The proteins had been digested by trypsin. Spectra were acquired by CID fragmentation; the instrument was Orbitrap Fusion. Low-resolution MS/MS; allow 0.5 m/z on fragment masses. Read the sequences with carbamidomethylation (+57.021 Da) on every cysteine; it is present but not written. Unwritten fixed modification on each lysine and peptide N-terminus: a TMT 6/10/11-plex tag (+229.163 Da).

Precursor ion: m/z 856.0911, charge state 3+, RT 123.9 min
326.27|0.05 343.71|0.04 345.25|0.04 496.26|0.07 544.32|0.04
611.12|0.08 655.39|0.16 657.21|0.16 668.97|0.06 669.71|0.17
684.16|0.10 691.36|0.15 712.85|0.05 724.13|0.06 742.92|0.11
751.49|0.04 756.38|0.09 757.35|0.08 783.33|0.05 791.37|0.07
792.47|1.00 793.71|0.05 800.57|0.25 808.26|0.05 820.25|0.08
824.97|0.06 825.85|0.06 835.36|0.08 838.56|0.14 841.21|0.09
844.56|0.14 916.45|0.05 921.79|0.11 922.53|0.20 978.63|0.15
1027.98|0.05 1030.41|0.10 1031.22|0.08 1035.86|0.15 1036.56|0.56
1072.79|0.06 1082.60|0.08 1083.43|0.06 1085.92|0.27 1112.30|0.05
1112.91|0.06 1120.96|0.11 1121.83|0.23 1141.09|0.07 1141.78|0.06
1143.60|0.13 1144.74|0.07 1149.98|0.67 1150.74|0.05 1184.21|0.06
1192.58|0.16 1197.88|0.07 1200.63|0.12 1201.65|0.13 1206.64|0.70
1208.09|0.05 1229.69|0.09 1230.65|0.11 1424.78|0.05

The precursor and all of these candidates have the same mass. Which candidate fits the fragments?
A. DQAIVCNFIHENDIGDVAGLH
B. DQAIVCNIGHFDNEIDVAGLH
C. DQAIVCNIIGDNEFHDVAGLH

The answer is DQAIVCNIGHFDNEIDVAGLH, option B. The counts of b and y ions that match are 15 for A, 25 for B and 17 for C.

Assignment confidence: very high, 99%
Assignments: 326.27 y3 | 345.25 b1 | 496.26 y5 | 544.32 b3 | 611.12 y6 | 657.21 b4 | 669.71 b10++ | 684.16 y12++ | 742.92 b11++ | 756.38 b5 | 791.37 b12-H2O++ | 800.57 b12++ | 835.36 y8-H2O | 916.45 b6 | 921.79 b14++ | 978.63 b15++ | 1030.41 b7 | 1031.22 b7 iso1 | 1035.86 b16++ | 1082.60 y10 | 1083.43 y10 iso1 | 1085.92 b17++ | 1120.96 b18++ | 1143.60 b8 | 1144.74 b8 iso1 | 1149.98 b19++ | 1200.63 b9 | 1229.69 y11